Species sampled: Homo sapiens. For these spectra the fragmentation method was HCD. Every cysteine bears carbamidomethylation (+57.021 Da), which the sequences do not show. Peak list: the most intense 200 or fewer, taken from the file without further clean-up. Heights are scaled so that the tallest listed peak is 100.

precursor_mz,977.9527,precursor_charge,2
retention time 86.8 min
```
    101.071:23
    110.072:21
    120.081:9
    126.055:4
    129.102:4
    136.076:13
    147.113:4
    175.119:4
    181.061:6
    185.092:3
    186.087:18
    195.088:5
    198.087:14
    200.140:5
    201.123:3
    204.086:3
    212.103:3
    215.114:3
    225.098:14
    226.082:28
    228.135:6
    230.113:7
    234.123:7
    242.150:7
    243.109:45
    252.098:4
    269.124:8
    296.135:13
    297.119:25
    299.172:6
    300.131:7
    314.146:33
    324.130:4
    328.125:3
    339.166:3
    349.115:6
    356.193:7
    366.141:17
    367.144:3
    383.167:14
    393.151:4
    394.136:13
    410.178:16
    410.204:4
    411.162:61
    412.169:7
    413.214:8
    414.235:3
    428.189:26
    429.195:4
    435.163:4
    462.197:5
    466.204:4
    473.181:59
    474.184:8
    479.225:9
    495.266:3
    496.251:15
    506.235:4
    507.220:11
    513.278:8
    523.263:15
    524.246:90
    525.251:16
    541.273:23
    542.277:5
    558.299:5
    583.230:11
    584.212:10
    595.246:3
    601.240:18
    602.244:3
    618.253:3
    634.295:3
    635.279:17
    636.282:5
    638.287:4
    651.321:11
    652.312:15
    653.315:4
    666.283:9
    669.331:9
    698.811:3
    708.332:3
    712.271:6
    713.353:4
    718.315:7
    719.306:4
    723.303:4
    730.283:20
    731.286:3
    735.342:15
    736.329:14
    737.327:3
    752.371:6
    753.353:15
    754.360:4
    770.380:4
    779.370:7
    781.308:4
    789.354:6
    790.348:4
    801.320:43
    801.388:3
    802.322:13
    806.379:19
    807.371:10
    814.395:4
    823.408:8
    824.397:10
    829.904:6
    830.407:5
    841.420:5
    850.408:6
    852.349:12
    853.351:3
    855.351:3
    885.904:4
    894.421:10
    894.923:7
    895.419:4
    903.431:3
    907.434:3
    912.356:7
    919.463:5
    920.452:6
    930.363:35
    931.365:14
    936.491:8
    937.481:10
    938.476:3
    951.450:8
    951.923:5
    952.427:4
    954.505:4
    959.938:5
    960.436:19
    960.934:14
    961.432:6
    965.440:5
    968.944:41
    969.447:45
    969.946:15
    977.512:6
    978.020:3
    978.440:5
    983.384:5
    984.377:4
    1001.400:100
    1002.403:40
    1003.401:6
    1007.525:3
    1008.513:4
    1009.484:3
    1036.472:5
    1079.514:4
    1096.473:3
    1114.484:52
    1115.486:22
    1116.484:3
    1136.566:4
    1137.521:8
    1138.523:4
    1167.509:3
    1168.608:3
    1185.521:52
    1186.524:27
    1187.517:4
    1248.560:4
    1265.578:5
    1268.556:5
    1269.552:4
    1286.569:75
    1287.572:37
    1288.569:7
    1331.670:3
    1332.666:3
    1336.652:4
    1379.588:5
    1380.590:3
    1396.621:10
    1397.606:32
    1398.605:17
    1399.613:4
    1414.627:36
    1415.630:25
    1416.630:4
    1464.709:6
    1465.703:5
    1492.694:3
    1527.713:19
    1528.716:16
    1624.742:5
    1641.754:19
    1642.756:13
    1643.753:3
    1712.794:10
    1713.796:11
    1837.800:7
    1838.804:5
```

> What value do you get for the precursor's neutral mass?
Multiplying (m/z − 1.00728) by 2 gives a neutral mass of 1953.891 Da.

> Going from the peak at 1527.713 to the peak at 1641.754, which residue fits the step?
gap=114.041; residue=asparagine (N); residue mass=114.043

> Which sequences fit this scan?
{"QNANLQTAIAEAEQHGEM": "high, 99%"}

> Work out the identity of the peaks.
{"473.181": "y(4)", "601.240": "y(5)", "730.283": "y(6)", "801.320": "y(7)", "930.363": "y(8)", "1001.400": "y(9)", "1114.484": "y(10)", "1185.521": "y(11)", "1286.569": "y(12)", "1414.627": "y(13)", "1527.713": "y(14)", "1641.754": "y(15)", "1712.794": "y(16)", "243.109": "b(2)", "314.146": "b(3)", "428.189": "b(4)", "541.273": "b(5)", "669.331": "b(6)", "770.380": "b(7)", "841.420": "b(8)", "954.505": "b(9)", "903.431": "b(17)++", "583.230": "y(5)-H2O", "584.212": "y(5)-NH3", "712.271": "y(6)-H2O", "912.356": "y(8)-H2O", "983.384": "y(9)-H2O", "1096.473": "y(10)-H2O", "1167.509": "y(11)-H2O", "1268.556": "y(12)-H2O", "635.279": "y(12)-NH3++", "1396.621": "y(13)-H2O", "1397.606": "y(13)-NH3", "698.811": "y(13)-H2O++", "1624.742": "y(15)-NH3", "225.098": "b(2)-H2O", "226.082": "b(2)-NH3", "296.135": "b(3)-H2O", "297.119": "b(3)-NH3", "410.178": "b(4)-H2O", "411.162": "b(4)-NH3", "523.263": "b(5)-H2O", "524.246": "b(5)-NH3", "651.321": "b(6)-H2O", "752.371": "b(7)-H2O", "753.353": "b(7)-NH3", "823.408": "b(8)-H2O", "824.397": "b(8)-NH3", "936.491": "b(9)-H2O", "937.481": "b(9)-NH3", "1007.525": "b(10)-H2O", "1008.513": "b(10)-NH3", "1136.566": "b(11)-H2O", "1336.652": "b(13)-H2O", "1464.709": "b(14)-H2O", "801.388": "b(15)-H2O++", "829.904": "b(16)-H2O++", "894.421": "b(17)-H2O++", "101.071": "a(1)", "215.114": "a(2)", "513.278": "a(5)", "968.944": "prec-H2O++", "186.087": "int. NA", "195.088": "int. HG", "200.140": "int. NL-CO", "212.103": "int. QT-H2O", "228.135": "int. NL", "230.113": "int. QT", "242.150": "int. LQ", "299.172": "int. ANL", "300.131": "int. NAN", "324.130": "int. HGE", "356.193": "int. NLQ", "413.214": "int. NANL", "414.235": "int. LQTA", "466.204": "int. AEQH", "110.072": "immonium H", "412.169": "b(4)-NH3 iso1", "429.195": "b(4) iso1", "474.184": "y(4) iso1", "525.251": "b(5)-NH3 iso1", "542.277": "b(5) iso1", "602.244": "y(5) iso1", "731.286": "y(6) iso1", "754.360": "b(7)-NH3 iso1", "802.322": "y(7) iso1", "830.407": "b(16)-H2O++ iso1", "894.923": "b(17)-H2O++ iso1", "895.419": "b(17)-H2O++ iso2", "931.365": "y(8) iso1", "938.476": "b(9)-NH3 iso1", "969.447": "prec-H2O++ iso1", "969.946": "prec-H2O++ iso2", "1002.403": "y(9) iso1", "1003.401": "y(9) iso2", "1115.486": "y(10) iso1", "1116.484": "y(10) iso2", "1186.524": "y(11) iso1", "1187.517": "y(11) iso2", "1269.552": "y(12)-H2O iso1", "1287.572": "y(12) iso1", "1288.569": "y(12) iso2", "1398.605": "y(13)-NH3 iso1", "1399.613": "y(13)-NH3 iso2", "1415.630": "y(13) iso1", "1416.630": "y(13) iso2", "1465.703": "b(14)-H2O iso1", "1528.716": "y(14) iso1", "1642.756": "y(15) iso1", "1643.753": "y(15) iso2", "1713.796": "y(16) iso1"}

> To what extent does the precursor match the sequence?
Since the calculated m/z is 977.9498, the error works out to +3.0 ppm.